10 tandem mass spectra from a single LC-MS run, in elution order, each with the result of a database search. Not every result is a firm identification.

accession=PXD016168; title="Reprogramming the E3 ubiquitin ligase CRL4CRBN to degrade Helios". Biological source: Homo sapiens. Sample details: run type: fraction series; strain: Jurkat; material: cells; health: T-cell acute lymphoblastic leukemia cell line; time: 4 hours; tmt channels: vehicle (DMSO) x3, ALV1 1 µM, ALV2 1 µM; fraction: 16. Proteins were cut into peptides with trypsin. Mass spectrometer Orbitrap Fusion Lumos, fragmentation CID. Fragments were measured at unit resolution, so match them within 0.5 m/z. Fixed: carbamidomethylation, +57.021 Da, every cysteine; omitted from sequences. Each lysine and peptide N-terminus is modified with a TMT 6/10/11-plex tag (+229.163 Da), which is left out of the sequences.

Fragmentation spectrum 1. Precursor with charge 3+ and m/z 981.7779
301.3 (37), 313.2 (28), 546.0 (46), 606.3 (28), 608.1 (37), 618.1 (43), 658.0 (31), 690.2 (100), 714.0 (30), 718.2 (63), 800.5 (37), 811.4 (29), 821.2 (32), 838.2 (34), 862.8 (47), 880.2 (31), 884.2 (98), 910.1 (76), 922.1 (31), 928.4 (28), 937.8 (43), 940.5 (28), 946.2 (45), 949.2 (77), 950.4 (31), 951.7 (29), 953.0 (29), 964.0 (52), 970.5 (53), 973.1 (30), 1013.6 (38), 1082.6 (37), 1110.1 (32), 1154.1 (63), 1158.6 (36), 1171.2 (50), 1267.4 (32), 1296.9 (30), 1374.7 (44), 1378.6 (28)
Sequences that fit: unidentified

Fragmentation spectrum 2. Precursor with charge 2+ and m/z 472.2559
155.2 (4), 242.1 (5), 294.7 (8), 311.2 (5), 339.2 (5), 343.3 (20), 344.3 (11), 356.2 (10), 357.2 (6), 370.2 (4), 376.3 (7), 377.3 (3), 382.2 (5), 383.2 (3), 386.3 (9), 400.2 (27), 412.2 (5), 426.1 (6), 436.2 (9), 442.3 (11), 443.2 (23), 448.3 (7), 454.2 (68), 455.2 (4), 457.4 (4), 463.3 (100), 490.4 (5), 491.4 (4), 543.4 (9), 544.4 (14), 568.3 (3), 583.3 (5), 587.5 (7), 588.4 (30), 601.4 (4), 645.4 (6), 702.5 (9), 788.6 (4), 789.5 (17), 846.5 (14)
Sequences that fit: none found

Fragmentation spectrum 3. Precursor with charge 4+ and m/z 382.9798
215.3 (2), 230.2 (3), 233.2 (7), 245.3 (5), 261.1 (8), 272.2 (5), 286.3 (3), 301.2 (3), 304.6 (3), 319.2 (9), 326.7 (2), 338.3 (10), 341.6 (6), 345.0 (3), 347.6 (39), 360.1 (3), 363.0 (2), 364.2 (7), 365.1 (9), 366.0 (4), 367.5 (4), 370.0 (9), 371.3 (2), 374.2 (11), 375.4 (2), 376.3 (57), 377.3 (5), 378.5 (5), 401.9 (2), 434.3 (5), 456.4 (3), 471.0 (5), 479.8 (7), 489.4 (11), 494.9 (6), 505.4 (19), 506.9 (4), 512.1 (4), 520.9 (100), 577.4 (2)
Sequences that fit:
1) GFHRPSELK	moderate, 65%
2) GFRHPSELK	very weak, 5%
Fragment ions under the best match:
b7(3+)	347.6
y1	376.3
y1 13C	377.3
b2	434.3
y2	489.4
b7(2+)	520.9

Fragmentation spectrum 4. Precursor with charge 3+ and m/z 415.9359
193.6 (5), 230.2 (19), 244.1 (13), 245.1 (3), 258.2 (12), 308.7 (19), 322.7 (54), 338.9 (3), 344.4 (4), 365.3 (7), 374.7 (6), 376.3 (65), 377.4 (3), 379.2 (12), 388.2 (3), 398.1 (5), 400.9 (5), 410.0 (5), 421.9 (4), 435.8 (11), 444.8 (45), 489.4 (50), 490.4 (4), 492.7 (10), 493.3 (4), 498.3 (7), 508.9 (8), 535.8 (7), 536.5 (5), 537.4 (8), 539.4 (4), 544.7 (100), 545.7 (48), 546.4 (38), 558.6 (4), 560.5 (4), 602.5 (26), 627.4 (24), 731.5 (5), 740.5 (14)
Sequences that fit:
1) NTQAILK	moderate, 70%
Fragment ions:
b4(2+)	322.7
b1	344.4
y1	376.3
y1 13C	377.4
b5(2+)	379.2
b6(2+)	435.8
y2	489.4
y2 13C	490.4
y3	602.5
b4-NH3	627.4
b5-NH3	740.5

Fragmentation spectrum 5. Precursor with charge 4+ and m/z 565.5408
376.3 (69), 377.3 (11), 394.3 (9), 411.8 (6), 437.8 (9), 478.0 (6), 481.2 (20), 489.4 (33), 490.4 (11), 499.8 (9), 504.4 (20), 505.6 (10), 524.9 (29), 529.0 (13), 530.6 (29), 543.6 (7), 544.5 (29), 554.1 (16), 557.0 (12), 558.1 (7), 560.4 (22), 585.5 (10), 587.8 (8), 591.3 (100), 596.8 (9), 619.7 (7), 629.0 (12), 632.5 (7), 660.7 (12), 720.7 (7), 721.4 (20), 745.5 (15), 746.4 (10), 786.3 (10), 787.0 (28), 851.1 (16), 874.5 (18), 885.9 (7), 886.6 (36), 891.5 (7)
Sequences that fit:
1) QCLDYHHQEMQALK	strong, 85%
Calculated monoisotopic mass: 2258.1342 Da
Mass error: -0.0 ppm
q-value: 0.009
Protein match: Putative EP400-like protein (EP400P1, Q6ZTU2)
Protein positions: 356-369
Fragment ions:
y1	376.3
y1 13C	377.3
b9(3+)	481.2
y2	489.4
y2 13C	490.4
y3	560.4
b12(3+)	591.3
b9(2+)	720.7
b10(2+)	786.3
b12(2+)	885.9
b5-H2O	891.5

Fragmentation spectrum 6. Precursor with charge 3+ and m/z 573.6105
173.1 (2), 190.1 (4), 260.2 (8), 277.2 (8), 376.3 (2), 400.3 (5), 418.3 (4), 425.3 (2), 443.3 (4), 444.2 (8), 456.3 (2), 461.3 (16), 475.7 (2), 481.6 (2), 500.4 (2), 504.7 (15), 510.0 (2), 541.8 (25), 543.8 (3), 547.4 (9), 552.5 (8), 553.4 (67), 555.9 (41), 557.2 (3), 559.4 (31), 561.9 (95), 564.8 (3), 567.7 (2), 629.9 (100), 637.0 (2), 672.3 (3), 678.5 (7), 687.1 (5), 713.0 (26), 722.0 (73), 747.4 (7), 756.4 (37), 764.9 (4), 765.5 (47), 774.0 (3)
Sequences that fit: unidentified

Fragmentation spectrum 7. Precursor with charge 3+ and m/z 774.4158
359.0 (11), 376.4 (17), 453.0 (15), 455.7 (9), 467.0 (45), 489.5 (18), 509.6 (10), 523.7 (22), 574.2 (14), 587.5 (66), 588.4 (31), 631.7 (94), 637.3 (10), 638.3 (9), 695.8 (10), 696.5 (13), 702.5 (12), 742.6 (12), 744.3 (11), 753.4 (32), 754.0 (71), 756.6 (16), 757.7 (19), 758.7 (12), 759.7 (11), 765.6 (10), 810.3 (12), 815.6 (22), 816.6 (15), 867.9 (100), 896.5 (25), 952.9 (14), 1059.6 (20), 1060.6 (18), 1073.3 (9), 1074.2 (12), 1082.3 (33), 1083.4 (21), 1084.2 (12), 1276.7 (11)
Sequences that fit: unknown

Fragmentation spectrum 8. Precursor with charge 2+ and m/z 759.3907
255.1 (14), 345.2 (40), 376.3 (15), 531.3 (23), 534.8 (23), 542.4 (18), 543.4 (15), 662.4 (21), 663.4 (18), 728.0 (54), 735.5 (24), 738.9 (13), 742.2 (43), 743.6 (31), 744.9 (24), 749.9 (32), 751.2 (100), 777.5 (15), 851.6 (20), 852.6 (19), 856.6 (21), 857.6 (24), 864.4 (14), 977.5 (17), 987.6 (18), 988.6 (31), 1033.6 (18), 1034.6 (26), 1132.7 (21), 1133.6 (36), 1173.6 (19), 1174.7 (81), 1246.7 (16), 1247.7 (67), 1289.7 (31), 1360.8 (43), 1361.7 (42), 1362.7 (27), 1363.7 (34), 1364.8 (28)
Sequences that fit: no reliable match

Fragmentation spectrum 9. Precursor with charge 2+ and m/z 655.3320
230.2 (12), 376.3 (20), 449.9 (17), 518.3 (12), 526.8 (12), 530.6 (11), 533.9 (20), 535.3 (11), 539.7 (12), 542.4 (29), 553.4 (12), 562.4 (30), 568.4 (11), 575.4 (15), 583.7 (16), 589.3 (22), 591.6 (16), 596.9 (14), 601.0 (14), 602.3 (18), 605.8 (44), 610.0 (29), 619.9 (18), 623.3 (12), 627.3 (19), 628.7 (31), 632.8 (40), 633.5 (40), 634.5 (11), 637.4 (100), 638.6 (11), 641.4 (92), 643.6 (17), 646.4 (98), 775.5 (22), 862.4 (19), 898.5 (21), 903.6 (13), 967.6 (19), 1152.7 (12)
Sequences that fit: no reliable match

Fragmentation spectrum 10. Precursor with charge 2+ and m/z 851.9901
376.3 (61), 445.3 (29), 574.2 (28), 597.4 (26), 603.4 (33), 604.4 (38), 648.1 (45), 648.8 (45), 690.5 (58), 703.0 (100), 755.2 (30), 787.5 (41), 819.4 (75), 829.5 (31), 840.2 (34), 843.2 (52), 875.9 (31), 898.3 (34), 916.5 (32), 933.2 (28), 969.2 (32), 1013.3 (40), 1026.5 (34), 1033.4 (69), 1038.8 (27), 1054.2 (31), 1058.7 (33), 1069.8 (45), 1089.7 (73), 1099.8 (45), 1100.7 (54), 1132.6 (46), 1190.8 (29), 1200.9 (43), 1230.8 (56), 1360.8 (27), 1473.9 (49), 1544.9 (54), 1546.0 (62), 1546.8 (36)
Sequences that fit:
1) CLAAALIVLTESGR	very weak, 35%
2) IMQSPSPENLK at M+1	very weak, 20%
Fragment ions under the best match:
b3	574.2
b6	829.5
p-H2O(2+)	843.2
y10	1058.7
y12	1200.9